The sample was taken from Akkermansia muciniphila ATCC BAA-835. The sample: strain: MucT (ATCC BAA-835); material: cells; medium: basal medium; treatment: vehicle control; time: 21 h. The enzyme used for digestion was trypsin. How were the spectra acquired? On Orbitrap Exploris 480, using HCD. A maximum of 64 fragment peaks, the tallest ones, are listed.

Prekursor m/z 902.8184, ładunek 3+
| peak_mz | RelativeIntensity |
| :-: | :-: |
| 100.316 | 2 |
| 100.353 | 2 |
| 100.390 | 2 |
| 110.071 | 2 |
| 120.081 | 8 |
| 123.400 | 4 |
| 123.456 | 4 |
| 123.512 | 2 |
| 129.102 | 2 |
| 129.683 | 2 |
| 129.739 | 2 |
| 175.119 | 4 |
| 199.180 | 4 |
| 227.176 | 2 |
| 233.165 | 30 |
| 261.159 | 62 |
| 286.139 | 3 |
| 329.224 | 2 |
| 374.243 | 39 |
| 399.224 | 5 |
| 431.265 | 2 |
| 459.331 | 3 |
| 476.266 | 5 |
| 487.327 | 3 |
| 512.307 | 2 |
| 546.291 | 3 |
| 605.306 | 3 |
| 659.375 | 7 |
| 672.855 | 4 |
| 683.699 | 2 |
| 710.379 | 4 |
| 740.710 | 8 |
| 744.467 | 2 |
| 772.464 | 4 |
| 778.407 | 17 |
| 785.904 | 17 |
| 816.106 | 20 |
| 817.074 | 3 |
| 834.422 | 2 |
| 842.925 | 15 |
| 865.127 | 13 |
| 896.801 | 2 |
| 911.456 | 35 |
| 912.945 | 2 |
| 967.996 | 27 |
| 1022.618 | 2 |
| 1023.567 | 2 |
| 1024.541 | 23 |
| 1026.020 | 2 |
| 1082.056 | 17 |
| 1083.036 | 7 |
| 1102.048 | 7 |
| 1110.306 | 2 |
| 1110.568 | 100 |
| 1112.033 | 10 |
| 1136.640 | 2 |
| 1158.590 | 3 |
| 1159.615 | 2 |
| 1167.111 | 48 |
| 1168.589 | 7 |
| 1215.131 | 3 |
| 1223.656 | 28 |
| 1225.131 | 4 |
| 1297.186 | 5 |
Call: IFLIGDIIHNPEVNRQLEEMGIR
Probability correct: 0.99
Next best: none found
Modifications: none
Molecular formula: C120H196N34O35S
Mass error: +0.4 ppm
Share of listed intensity explained: 87%
From protein: 4-hydroxy-3-methylbut-2-enyl diphosphate reductase (ispH, B2UM22)
Location: 83-105
Observed mass: 2705.433 Da
Order not fixed by the main ion series: P11-E12, V13-E18, M20-I22
Peak annotations: 110.071 [imm H] | 120.081 [imm F] | 175.119 [y1] | 199.180 [internal LI-CO] | 227.176 [internal LI] | 233.165 [a2] | 261.159 [b2] | 286.139 [internal IGD] | 374.243 [b3] | 399.224 [internal LIGD] | 431.265 [internal FLIG] | 459.331 [a4] | 476.266 [y4] | 487.327 [b4] | 605.306 [y5] | 659.375 [b6] | 672.855 [y11++] | 744.467 [a7] | 772.464 [b7] | 778.407 [y20+++] | 785.904 [y13++] | 816.106 [y21+++] | 834.422 [y14-NH3++] | 842.925 [y14++] | 865.127 [y22+++] | 896.801 [prec-H2O+++] | 911.456 [y15++] | 967.996 [y16++] | 1024.541 [y17++] | 1082.056 [y18++] | 1102.048 [y19-NH3++] | 1110.568 [y19++] | 1136.640 [b10] | 1158.590 [y20-NH3++] | 1167.111 [y20++] | 1215.131 [y21-NH3++] | 1223.656 [y21++] | 1297.186 [y22++]